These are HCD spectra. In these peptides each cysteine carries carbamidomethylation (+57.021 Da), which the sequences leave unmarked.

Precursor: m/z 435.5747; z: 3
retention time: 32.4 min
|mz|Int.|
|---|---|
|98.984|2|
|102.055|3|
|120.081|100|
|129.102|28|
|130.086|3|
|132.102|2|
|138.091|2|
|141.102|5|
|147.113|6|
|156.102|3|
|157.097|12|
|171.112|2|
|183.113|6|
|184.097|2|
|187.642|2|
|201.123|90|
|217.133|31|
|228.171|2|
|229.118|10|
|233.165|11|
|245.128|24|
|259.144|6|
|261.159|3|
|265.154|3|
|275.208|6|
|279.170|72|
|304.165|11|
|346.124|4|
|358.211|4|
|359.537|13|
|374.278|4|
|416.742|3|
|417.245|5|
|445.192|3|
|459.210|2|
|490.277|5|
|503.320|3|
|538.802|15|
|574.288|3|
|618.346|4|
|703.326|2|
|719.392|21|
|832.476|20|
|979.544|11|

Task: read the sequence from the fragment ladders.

The precursor, m/z 435.5747 with charge state 3+, has neutral mass 1303.702 Da.

y series read C-terminus first; origin at water plus a proton (19.018):
y1 147.113: +128.095 = K
y2 275.208: +128.095 = K
y3 374.278: +99.070 = V
y4 503.320: +129.042 = E
y5 618.346: +115.026 = D
y6 719.392: +101.046 = T
y7 832.476: +113.084 = L/I
y8 979.544: +147.068 = F
MH+ exceeds the last y ion by 325.17, corresponding to residues left unassigned

Partial sequence: <325.17>FLTDEVKK. Leu and Ile weigh the same, so both are written L.

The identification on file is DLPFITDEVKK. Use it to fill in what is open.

Gap 325.17 -> DLP (325.164)
Whole peptide: calculated 1303.702 Da, measured 1303.702.

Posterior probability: 99%
Interpreted peaks: immonium F = 120.081, a2 = 201.123, internal PF-28 = 217.133, y1-18 = 129.102, internal PF = 245.128, y6 = 719.392, y7 = 832.476, y9^2 = 538.802, y9^3 = 359.537, internal FI-28 = 233.165, y8 = 979.544, b2 = 229.118, y2 = 275.208, y1 = 147.113, y8^2 = 490.277, internal TDE = 346.124, y5 = 618.346, internal LPF = 358.211, y3 = 374.278, y4 = 503.320, internal TDEV = 445.192, y7^2 = 416.742, y1-17 = 130.086, internal PFITD = 574.288, internal FI = 261.159, immonium E = 102.055, internal ITDE = 459.210, internal PFITDE = 703.326, internal VK = 228.171, y3^2 = 187.642